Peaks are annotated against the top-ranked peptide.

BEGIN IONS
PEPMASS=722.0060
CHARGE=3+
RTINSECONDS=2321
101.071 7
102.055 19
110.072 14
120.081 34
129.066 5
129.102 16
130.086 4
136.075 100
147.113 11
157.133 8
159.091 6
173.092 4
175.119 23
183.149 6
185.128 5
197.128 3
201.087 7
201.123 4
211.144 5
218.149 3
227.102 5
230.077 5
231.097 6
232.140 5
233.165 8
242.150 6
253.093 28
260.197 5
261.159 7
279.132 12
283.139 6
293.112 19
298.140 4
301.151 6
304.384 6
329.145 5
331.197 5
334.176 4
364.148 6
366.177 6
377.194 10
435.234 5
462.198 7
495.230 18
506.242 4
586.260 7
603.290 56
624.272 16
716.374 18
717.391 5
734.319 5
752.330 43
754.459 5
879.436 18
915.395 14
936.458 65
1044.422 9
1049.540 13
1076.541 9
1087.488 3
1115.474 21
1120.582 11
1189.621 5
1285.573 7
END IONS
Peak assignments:
m/z 175.119: y1
m/z 377.194: y3
m/z 506.242: y4
m/z 603.290: y5
m/z 716.374: y6
m/z 879.436: y7
m/z 936.458: y8
m/z 1049.540: y9
m/z 1120.582: y10
m/z 495.230: b6
m/z 624.272: b7
m/z 752.330: b8
m/z 915.395: b9
m/z 1115.474: b11
m/z 1285.573: b13
m/z 586.260: y5-NH3
m/z 734.319: b8-H2O
m/z 129.066: int GA
m/z 157.133: int AL-CO
m/z 173.092: int AT
m/z 183.149: int LP-CO
m/z 185.128: int AL
m/z 201.087: int AE
m/z 211.144: int LP
m/z 227.102: int PE
m/z 242.150: int ALG
m/z 293.112: int YE
m/z 298.140: int PEA
m/z 301.151: int ATGA
m/z 329.145: int AEQ
m/z 334.176: int LGY
m/z 364.148: int YEA
m/z 101.071: imm(Q)
m/z 102.055: imm(E)
m/z 110.072: imm(H)
m/z 136.075: imm(Y)
Hits:
1. HGATGAEQYEALGYLPEAMR - 0.99
Mods: none | Chemical formula: C94H142N26O31S | Calculated mass: 2163.0055 Da | Backbone bonds with an ion: 13 of 19 | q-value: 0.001 | Source protein: glutamate--tRNA ligase (PCOR1329_LOCUS40894, A0ABN9TNV8) | Location: 281-300 | Measured neutral mass: 2162.996 Da | Order not shown by the fragments: H1-A6, A18-M19

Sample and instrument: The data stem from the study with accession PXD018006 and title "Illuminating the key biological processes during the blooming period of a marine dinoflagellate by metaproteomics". Species sampled: Prorocentrum donghaiense. Recorded for this sample: material: cells (field phytoplankton); setting: coastal sea, dinoflagellate bloom area; extract: tryptic peptides, high-pH reversed-phase fraction. Digestion enzyme: trypsin. Fragmentation by HCD; spectra measured on Q Exactive HF.